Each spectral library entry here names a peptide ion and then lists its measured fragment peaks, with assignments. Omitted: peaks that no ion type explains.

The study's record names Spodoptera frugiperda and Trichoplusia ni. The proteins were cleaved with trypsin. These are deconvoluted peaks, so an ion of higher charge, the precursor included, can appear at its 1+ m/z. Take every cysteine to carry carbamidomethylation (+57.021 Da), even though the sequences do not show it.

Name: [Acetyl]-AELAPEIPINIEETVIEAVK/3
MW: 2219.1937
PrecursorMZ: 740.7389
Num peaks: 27
183.149 8 int(IP-CO)
199.108 11 int(PE-CO)
211.145 6 int(IP)
227.103 64 int(PE)
243.098 72 b2
243.133 6 int(EL)
298.140 12 int(APE)
325.187 15 int(PIN)
328.187 26 a3
340.187 26 int(PEI)
356.182 100 b3
411.223 5 int(ELAP)
427.219 27 b4
438.271 11 int(IPIN)
446.261 9 y4
559.346 15 y5
658.411 7 y6
664.368 8 int(PEIPIN)
727.902 12 y13++
759.459 15 y7
784.457 5 y14++
888.508 15 y8
897.485 7 y16++
1017.545 46 y9
1130.615 16 y10
1244.676 19 y11
1454.810 97 y13
Estimated probability: 99%

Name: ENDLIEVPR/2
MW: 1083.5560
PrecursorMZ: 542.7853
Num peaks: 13
175.120 9 y1
226.083 14 b2-H2O
244.092 4 b2
255.145 6 y2-NH3
272.173 18 y2
341.107 29 b3-H2O
359.117 13 b3
371.240 16 y3
482.272 7 y4-H2O
500.282 72 y4
613.366 100 y5
726.453 29 y6
841.470 26 y7
Estimated probability: 99%